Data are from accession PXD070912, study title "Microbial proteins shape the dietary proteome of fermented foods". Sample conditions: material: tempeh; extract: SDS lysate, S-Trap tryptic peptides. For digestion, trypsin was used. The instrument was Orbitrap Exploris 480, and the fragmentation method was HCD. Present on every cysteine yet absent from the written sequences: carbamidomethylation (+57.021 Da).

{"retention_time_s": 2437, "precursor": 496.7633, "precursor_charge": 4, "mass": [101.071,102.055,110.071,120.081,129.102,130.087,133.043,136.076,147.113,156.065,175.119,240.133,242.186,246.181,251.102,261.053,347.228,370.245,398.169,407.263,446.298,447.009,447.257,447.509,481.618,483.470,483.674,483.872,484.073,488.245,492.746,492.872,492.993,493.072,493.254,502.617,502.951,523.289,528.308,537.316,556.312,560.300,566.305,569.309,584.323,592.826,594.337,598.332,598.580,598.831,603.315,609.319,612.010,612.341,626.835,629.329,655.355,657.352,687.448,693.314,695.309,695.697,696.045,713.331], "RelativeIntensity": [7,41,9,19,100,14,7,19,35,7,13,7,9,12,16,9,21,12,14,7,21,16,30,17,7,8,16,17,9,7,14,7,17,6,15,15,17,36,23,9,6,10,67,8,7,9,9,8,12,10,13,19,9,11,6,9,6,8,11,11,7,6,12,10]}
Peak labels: 147.113: y1, 246.181: y2, 347.228: y3, 446.298: y4, 687.448: y7, 537.316: y10^2+, 242.186: b2, 370.245: b3, 556.312: b5, 713.331: b13^2+, 129.102: y1-H2O, 130.087: y1-NH3, 528.308: y10-H2O^2+, 592.826: y11-H2O^2+, 657.352: y12-H2O^2+, 101.071: immonium Q, 102.055: immonium E
Best match: KLQGEN(-17.03)EEEEKGAIVTVK
Probability: 70%
Not ruled out: other, 30%
Neutral mass: 1983.024 Da